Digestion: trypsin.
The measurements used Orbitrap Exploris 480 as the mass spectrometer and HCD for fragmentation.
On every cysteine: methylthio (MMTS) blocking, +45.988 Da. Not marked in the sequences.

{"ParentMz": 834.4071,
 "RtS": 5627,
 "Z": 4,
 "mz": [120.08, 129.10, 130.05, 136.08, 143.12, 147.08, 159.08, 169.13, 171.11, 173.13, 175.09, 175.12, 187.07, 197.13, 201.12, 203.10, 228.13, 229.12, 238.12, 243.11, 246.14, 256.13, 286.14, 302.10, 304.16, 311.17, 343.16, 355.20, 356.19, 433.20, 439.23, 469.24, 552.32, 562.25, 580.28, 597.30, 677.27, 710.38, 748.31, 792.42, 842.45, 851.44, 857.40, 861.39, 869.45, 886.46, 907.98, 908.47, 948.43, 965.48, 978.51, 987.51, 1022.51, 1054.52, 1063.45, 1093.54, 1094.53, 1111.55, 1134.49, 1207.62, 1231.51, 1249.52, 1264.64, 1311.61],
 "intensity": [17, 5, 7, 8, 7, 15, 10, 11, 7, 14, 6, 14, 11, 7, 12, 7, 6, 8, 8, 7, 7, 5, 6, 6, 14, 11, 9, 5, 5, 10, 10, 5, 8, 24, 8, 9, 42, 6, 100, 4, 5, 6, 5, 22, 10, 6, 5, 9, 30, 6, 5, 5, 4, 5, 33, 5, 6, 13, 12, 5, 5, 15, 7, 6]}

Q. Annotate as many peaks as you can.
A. 175.12 is y1 +R, 304.16 is y2 +E, 433.20 is y3 +E, 562.25 is y4 +E, 677.27 is y5 +D, 748.31 is y6 +A, 861.39 is y7 +I, 948.43 is y8 +S, 1063.45 is y9 +D, 1134.49 is y10 +A, 1249.52 is y11 +D, 159.08 is b2 +AS, 256.13 is b3 +P, 355.20 is b4 +V, 469.24 is b5 +N, 597.30 is b6 +Q, 710.38 is b7 +I, 1231.51 is y11-H2O, 238.12 is b3-H2O, 580.28 is b6-NH3, 978.51 is b21-NH3(2+), 228.13 is a3, 143.12 is internal-IG-CO, 169.13 is internal-PV-CO, 171.11 is internal-IG, 173.13 is internal-VT-CO, 187.07 is internal-DA, 197.13 is internal-PV, 201.12 is internal-VT, 229.12 is internal-LD, 243.11 is internal-NQ, 286.14 is internal-GLD, 302.10 is internal-DAD, 311.17 is internal-PVN, 343.16 is internal-GGLD, 356.19 is internal-NQI, 439.23 is internal-PVNQ, 552.32 is internal-PVNQI

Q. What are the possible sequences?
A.
  ASPVNQIGLNNVHGVVTSAGGLDADSIADEEER 99%

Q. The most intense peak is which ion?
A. What appears at m/z 748.31 is y6, namely the last 6 residues (ADEEER), charge 1+.

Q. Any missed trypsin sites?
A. Zero.